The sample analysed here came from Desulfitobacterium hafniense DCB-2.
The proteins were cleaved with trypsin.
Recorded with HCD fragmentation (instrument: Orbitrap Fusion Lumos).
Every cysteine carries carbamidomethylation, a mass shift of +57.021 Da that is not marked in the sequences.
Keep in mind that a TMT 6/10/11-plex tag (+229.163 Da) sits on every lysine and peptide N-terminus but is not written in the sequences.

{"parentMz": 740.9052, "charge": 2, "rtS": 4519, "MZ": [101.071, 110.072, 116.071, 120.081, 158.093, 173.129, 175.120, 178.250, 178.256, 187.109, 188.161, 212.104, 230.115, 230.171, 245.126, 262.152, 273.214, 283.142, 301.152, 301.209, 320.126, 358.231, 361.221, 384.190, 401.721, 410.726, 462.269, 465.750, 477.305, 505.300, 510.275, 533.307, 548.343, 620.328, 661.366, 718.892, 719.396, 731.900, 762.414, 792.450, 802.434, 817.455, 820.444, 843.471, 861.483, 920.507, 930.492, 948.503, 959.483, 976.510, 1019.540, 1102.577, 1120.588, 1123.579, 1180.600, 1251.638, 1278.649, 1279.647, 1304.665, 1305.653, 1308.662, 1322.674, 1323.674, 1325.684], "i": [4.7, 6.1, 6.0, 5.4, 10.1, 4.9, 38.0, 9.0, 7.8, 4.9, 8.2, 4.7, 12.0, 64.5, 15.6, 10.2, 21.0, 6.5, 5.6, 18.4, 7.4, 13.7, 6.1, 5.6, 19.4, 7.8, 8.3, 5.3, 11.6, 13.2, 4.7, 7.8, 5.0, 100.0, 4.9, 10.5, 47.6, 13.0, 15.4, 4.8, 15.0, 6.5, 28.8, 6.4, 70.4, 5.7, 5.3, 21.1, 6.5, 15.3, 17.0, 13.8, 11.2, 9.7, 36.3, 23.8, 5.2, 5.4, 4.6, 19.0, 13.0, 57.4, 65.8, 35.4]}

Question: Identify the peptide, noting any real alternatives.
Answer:
#1 AGFDVTQATVSR (99%)

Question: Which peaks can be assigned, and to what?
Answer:
* 620.33 = b4+
* 861.48 = y8+
* 230.17 = intact tag
* 719.40 = b5+
* 175.12 = y1+
* 1180.60 = y11+
* 820.44 = b6+
* 948.50 = b7+
* 273.21 = a1+
* 301.21 = b1+
* 1019.54 = b8+
* 245.13 = y2-NH3+
* 762.41 = y7+
* 976.51 = y9+
* 802.43 = b6-H2O+
* 1102.58 = b9-H2O+
* 358.23 = b2+
* 505.30 = b3+
* 731.90 = precursor-H2O++
* 230.12 = internal TQ
* 477.31 = a3+
* 1120.59 = b9+
* 262.15 = y2+
* 158.09 = y1-NH3+
* 1123.58 = y10+
* 462.27 = y4+
* 533.31 = y5+
* 320.13 = internal GFD
* 283.14 = internal TQA-H2O
* 959.48 = y9-NH3+
* 843.47 = y8-H2O+
* 361.22 = y3+
* 920.51 = a7+
* 301.15 = internal TQA
* 120.08 = imm F
* 930.49 = b7-H2O+
* 187.11 = internal VS
* 661.37 = y6+
* 792.45 = a6+
* 101.07 = imm Q
* 212.10 = internal TQ-H2O

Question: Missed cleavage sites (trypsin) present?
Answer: Zero.

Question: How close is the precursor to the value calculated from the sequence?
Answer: We calculate m/z 740.9015, so the error is +5.0 ppm.

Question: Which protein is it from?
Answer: Arginine repressor (argR, B8FQ41), residues 31 to 42.